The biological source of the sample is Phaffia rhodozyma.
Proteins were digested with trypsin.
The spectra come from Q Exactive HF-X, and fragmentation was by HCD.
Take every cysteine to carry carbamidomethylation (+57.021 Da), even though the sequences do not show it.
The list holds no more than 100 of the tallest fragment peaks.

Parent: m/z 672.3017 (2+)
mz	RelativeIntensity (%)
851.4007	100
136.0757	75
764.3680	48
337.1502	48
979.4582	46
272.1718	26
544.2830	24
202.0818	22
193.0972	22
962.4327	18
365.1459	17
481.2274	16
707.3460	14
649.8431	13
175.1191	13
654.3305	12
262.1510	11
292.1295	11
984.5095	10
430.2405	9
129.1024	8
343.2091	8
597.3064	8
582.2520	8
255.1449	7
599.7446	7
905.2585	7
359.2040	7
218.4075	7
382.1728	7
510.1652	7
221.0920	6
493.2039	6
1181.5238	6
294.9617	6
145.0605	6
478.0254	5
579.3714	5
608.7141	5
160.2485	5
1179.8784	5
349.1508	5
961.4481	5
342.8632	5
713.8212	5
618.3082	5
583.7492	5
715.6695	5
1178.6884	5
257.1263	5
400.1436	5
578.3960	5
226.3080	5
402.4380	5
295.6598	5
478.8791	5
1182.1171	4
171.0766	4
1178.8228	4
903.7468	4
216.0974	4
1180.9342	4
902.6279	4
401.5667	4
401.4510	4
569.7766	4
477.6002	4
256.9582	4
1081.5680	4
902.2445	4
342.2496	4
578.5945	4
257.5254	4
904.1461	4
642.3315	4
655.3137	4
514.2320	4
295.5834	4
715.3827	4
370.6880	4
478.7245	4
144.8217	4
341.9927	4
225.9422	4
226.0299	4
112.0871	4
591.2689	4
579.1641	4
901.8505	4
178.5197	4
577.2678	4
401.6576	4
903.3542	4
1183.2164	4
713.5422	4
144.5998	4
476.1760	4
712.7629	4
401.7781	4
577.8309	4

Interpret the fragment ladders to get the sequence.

The precursor appears at m/z 672.3017 with charge 2+; its neutral mass is 1342.589 Da.

We read the y series from the C-terminus, starting from water plus a proton (19.018):
y1 175.1191: +156.1013 = R
y2 272.1718: +97.0527 = P
y3 343.2091: +71.0373 = A
y4 430.2405: +87.0314 = S
y5 544.2830: +114.0425 = N
y6 707.3460: +163.0630 = Y
y7 764.3680: +57.0220 = G
y8 851.4007: +87.0327 = S
y9 979.4582: +128.0575 = Q
Step from the final y ion to the whole peptide (MH+): 364.14 = a gap of unknown composition

b series from the N-terminal end, starting value H+ (1.007):
b2 145.0605: +144.0532 = a gap, perhaps G + S
b3 202.0818: +57.0213 = G
b4 365.1459: +163.0641 = Y
b5 493.2039: +128.0580 = Q

That gives [144.0532 Da]GYQSGYNSAPR; these steps do not settle the rest.

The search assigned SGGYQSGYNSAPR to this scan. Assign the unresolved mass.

Gap 144.0532 -> SG (144.053)
The whole peptide comes to 1342.590 Da, against 1342.589 measured.

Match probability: 0.99
Assigned peaks: [(175.1191, "y1 +R"), (272.1718, "y2 +P"), (343.2091, "y3 +A"), (430.2405, "y4 +S"), (544.2830, "y5 +N"), (707.3460, "y6 +Y"), (764.3680, "y7 +G"), (851.4007, "y8 +S"), (979.4582, "y9 +Q"), (145.0605, "b2 +SG"), (202.0818, "b3 +G"), (365.1459, "b4 +Y"), (493.2039, "b5 +Q"), (255.1449, "y2-NH3"), (961.4481, "y9-H2O"), (962.4327, "y9-NH3"), (481.2274, "y9-H2O++"), (1181.5238, "y11-H2O"), (591.2689, "y11-H2O++"), (476.1760, "b5-NH3"), (337.1502, "a4"), (193.0972, "internal GY-CO"), (216.0974, "internal QS"), (221.0920, "internal GY"), (292.1295, "internal YQ"), (349.1508, "internal GYQ"), (112.0871, "R-NH3 immonium"), (136.0757, "Y immonium")]